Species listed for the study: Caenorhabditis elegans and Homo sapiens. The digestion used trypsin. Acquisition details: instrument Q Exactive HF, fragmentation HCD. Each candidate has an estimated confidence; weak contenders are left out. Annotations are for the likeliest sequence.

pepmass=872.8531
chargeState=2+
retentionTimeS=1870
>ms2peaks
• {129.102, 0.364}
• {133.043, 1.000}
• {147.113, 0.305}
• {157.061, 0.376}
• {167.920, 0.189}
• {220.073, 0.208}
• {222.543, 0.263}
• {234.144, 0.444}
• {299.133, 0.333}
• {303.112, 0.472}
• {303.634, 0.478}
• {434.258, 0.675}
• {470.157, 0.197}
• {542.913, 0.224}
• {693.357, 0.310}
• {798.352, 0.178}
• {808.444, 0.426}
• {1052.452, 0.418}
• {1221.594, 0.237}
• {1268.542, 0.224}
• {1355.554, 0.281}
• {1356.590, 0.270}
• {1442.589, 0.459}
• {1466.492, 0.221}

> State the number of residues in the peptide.
Length: 16 residues.

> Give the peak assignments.
y1 +K 147.113, y2 +S 234.144, y4 +SL 434.258, y6 +C[Carbamidomethyl]V 693.357, y9 +EDD 1052.452, y11 +SE 1268.542, y12 +S 1355.554, y13 +S 1442.589, b3 +AAC[Carbamidomethyl] 303.112, y1-H2O 129.102, imm C(cam) 133.043

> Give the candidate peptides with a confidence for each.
{"AAC[Carbamidomethyl]SSSEEDDC[Carbamidomethyl]VSLSK": "high"}

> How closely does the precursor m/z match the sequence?
From the calculated m/z, 872.8536, an error of -0.6 ppm follows.

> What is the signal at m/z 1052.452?
The peak at m/z 1052.452 belongs to y9, i.e. the last 9 residues (EDDCVSLSK), charge 1+.

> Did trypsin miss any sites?
No missed cleavages.

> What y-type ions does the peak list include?
y1, y2, y4, y6, y9, y11, y12 and y13.